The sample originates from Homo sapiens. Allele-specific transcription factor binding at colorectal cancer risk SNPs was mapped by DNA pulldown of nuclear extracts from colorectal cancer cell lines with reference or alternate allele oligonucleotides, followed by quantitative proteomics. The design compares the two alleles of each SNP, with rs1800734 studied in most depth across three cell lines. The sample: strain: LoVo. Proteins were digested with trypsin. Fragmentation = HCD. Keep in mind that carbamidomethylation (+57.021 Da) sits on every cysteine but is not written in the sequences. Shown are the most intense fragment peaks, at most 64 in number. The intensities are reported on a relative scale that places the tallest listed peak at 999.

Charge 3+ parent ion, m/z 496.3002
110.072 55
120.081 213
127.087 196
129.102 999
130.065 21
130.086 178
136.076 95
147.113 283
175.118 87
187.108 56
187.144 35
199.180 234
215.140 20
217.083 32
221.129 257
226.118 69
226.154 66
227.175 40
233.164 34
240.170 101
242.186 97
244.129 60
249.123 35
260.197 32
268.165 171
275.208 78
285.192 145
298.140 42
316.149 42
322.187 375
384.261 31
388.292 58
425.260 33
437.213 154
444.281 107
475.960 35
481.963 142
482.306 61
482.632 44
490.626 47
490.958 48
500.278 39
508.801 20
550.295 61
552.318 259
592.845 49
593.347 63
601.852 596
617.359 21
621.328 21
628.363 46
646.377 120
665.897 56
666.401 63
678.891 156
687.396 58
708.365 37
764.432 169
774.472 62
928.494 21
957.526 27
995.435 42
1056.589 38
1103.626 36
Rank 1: (+43.01)-LKVSELKEELKK
Probability: 99%
PTMs: carbamylation on the N-terminus
Chemical formula: C66H119N17O21
Theoretical neutral mass: 1485.8766 Da
Bond coverage: 10 of 11
Taxon: Homo sapiens
Observed mass: 1485.879 Da
Fragment annotation:
a_1 129.102
y_1-NH3 130.086
y_1 147.113
internal VS 187.108
internal SE 217.083
internal LK 242.186
b_2-NH3 268.165
y_2 275.208
b_2 285.192
internal VSE-H2O 298.140
internal VSE 316.149
b_3 384.261
y_3 388.292
y_7^2+ 444.281
prec-NH3^3+ 490.626
prec-NH3^3+ M+1 490.958
y_8^2+ 508.801
b_9^2+ 550.295
y_9^2+ 552.318
y_10-H2O^2+ 592.845
y_10-NH3^2+ 593.347
y_10^2+ 601.852
y_5-H2O 628.363
y_5 646.377
y_11^2+ 665.897
y_11^2+ M+1 666.401
y_6 774.472
y_9 1103.626